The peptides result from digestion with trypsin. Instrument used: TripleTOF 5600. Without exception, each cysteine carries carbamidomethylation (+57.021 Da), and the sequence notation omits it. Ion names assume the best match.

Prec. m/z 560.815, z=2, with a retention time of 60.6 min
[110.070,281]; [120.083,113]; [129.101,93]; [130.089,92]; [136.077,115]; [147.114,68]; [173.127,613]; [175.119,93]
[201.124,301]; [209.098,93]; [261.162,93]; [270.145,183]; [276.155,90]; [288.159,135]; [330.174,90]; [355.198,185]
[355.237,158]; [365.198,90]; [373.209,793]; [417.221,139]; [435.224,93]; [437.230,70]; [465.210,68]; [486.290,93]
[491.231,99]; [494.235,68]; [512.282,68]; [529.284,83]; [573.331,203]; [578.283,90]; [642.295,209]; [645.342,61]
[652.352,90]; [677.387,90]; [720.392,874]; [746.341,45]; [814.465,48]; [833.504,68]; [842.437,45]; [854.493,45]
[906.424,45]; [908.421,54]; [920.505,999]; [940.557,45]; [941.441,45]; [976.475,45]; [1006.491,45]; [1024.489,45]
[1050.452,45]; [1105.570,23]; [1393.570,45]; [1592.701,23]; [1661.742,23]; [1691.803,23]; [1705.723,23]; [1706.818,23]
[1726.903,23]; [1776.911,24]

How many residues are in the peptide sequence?
Number of residues: 10.

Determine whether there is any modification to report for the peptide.
No, nothing to report.

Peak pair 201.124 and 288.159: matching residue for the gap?
The residue mass of serine (S) is 87.032, which matches the gap of 87.035.

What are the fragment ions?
{"y1": 147.114, "y2": 276.155, "y3": 373.209, "y4": 486.290, "y5": 573.331, "y6": 720.392, "y8": 920.505, "b2": 201.124, "b3": 288.159, "y3-H2O": 355.198, "b3-H2O": 270.145, "a2": 173.127, "int. IF": 261.162, "int. SIFS": 435.224, "imm. F": 120.083}

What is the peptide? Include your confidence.
1. SLSIFSLPEK, 0.99

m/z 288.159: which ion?
The ion b3 gives the peak at m/z 288.159; it corresponds to the first 3 residues (SLS), charge 1+.